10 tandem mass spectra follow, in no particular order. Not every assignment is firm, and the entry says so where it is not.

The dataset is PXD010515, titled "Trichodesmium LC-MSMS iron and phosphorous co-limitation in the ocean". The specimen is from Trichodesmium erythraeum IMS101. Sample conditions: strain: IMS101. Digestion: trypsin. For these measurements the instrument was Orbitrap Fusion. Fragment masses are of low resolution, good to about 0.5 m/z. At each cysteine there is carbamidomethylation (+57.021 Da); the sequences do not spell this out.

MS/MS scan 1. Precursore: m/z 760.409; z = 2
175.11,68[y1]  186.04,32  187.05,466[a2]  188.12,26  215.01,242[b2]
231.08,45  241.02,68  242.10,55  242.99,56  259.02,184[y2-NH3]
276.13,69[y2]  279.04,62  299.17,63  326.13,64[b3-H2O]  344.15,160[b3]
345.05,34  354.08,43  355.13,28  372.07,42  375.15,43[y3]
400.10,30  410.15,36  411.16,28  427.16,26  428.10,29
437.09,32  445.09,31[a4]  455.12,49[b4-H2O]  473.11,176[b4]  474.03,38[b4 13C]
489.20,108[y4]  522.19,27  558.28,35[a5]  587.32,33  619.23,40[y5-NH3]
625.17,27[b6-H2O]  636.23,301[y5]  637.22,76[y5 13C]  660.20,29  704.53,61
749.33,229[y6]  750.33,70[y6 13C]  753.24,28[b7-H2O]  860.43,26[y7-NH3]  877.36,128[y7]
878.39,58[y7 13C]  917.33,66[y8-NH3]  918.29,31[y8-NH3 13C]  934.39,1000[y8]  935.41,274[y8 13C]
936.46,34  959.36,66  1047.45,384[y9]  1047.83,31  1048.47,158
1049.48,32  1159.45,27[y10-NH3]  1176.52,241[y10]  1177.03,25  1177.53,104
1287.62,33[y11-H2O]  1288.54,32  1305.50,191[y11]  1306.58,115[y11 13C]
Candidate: TLEEIGQIFNVTR - 99%
Mods: none
Bonds covered: 11 of 12
Order taken from the database: T1-L2

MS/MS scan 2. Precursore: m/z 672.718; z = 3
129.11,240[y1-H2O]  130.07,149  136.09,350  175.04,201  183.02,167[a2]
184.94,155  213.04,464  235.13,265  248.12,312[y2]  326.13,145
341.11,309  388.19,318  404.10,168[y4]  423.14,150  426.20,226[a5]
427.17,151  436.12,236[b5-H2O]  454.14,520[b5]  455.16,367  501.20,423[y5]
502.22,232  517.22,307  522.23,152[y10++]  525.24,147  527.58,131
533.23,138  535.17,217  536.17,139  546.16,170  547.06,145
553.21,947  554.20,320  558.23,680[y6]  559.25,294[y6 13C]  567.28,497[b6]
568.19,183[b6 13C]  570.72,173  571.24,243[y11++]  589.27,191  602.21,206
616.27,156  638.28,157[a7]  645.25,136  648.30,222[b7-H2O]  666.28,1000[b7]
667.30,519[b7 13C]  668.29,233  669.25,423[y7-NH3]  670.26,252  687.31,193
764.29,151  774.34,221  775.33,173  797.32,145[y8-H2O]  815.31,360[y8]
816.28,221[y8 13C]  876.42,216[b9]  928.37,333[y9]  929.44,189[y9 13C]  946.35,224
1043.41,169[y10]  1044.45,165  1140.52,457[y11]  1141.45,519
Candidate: IPGSVLVPLPDIEQGPGVTK - 99%
Mods: none
Bonds covered: 11 of 19
Order taken from the database: I1-V5, P8-L9, E13-Q14, G17-V18, T19-K20

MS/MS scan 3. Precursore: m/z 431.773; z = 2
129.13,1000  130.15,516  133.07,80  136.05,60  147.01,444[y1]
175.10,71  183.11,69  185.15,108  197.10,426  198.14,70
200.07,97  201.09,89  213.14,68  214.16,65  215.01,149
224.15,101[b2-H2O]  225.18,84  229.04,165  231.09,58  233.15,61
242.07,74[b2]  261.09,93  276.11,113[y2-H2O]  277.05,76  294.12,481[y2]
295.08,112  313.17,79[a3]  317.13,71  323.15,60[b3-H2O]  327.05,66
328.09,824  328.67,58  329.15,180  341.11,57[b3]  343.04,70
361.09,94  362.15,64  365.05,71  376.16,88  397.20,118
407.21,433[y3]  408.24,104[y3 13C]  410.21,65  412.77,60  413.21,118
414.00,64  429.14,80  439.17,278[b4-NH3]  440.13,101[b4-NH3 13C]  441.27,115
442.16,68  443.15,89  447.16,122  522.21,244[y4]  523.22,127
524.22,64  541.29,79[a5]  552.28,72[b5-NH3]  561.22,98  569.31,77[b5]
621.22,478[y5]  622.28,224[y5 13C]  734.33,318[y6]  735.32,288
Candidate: KIVDLFK - 50%; or KIVDIFK - 50%
The sequence fits with Ile and with Leu.

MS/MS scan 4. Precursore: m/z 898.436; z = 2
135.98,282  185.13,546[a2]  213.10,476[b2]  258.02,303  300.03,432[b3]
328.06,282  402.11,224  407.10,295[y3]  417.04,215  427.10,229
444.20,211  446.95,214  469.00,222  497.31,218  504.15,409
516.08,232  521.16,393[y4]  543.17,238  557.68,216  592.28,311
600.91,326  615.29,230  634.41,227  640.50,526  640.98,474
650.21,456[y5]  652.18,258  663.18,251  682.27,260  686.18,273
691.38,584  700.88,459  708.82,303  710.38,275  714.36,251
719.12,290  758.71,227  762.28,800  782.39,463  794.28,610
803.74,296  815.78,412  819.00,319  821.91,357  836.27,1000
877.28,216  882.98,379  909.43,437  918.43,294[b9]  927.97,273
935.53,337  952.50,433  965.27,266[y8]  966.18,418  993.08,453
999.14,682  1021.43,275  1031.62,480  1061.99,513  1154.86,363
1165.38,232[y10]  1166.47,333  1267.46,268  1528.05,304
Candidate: IVSETTSISEVENMEK - 90%
Mods: none
Bonds covered: 8 of 15
Order taken from the database: I1-V2, E4-T6, S7-I8, E10-V11, M14-K16

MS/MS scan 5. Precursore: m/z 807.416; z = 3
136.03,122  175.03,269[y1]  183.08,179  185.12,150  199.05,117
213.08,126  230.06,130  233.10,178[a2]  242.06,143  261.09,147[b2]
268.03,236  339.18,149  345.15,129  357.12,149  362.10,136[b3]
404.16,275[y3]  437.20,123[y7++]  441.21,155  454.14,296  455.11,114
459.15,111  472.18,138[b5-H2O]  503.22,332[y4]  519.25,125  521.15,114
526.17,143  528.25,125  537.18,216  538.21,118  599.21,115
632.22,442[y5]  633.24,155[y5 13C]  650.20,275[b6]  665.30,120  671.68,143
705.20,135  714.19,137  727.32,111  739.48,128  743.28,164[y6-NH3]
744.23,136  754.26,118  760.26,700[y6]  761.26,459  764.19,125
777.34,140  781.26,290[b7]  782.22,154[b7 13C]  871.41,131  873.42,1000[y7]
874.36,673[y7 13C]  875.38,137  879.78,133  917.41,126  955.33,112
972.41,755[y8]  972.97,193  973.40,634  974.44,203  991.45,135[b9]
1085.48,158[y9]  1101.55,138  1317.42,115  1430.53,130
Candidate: IFTGACMPIGADTIVIQEVTQR - 99%
Mods: only the fixed ones
Bonds covered: 13 of 21
Order taken from the database: I1-F2, G4-C6, P8-I9, G10-T13, T20-Q21

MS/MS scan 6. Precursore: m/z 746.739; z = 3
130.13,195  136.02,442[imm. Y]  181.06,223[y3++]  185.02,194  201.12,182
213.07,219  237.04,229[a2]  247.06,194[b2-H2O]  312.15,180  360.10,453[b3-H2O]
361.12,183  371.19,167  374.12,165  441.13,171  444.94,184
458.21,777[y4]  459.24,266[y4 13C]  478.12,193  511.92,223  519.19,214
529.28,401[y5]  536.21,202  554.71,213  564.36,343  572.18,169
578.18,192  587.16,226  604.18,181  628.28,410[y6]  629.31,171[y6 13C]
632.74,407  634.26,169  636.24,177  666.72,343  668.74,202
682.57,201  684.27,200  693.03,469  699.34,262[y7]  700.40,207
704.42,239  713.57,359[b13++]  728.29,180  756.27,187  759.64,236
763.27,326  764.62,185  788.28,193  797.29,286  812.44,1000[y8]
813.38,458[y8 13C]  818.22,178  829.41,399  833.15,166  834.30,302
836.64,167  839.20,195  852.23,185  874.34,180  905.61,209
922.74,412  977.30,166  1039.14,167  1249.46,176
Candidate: YTLVYDNGATQTVIAVAPTIK - 90%
Mods: none
Bonds covered: 6 of 20
Order taken from the database: Y1-V13, T19-K21

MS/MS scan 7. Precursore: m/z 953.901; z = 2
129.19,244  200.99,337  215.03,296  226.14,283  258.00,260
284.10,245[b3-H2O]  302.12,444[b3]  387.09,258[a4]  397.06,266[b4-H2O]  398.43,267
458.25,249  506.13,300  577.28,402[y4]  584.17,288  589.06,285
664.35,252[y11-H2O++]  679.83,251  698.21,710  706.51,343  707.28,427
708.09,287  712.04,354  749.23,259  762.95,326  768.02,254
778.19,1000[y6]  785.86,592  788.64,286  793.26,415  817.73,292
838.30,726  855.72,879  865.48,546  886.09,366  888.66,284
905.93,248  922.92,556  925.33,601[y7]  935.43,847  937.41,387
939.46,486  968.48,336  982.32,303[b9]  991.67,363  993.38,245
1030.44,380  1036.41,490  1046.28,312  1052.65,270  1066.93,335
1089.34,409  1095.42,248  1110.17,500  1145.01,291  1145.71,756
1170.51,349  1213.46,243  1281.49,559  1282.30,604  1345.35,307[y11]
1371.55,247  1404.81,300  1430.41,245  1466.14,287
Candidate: EGDIFGESM(ox)FSNECIR - 90%
Mods: oxidation on M9
Bonds covered: 5 of 15
Order taken from the database: E1-D3, I4-F5, G6-M9, S11-N12, E13-R16

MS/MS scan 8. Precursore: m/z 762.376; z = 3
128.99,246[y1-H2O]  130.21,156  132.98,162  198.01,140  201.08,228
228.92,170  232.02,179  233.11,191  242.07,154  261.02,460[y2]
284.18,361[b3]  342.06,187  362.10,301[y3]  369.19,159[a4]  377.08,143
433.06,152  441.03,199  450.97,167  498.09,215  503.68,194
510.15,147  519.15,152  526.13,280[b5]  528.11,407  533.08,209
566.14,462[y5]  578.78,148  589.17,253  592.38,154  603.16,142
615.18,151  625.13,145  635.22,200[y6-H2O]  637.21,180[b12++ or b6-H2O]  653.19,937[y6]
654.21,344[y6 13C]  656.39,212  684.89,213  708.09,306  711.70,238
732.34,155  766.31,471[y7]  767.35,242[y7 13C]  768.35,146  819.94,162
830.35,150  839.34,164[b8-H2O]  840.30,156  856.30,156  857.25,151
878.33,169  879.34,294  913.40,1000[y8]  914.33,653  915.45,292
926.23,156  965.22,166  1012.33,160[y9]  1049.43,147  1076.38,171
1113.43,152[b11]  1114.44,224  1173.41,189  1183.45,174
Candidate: LGLLEESDGAQCVFLSGFTNK - 99%
Mods: only the fixed ones
Bonds covered: 10 of 20
Order taken from the database: L1-L3, L4-E5, E6-Q11, G17-F18, N20-K21

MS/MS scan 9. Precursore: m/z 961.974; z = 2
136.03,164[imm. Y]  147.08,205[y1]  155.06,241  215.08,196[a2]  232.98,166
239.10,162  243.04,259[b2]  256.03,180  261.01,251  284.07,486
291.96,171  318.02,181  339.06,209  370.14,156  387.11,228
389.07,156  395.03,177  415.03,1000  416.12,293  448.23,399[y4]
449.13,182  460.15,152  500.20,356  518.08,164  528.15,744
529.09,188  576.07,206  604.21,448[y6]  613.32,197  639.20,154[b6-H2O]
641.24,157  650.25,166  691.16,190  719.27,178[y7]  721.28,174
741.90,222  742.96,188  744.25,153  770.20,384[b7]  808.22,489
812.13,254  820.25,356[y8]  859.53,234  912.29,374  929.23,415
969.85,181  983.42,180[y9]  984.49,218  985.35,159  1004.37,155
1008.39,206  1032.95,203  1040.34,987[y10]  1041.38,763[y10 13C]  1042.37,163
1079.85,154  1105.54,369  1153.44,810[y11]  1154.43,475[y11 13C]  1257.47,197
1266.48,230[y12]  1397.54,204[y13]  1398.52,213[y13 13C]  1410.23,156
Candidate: LEPGEMLIGYTDGVTEAK - 99%
Mods: none
Bonds covered: 11 of 17
Order taken from the database: L1-E2, P3-E5, G13-V14, T15-A17

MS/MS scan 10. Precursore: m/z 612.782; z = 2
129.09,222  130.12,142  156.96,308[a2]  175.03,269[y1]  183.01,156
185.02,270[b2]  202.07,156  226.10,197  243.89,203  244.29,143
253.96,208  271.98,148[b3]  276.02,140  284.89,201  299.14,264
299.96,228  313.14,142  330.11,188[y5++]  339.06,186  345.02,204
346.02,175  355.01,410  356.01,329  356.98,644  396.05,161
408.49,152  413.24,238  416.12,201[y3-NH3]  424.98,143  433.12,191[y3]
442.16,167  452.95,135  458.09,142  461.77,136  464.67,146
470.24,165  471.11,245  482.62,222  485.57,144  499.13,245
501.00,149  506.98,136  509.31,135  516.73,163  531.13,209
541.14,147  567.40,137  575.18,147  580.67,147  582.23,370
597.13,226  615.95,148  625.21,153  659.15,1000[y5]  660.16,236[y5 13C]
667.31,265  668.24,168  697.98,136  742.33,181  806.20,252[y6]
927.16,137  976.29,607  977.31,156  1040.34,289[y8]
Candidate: ALSFM(ox)PEEER - 99%
Mods: oxidation on M5
Bonds covered: 6 of 9
Order taken from the database: A1-L2, P6-E7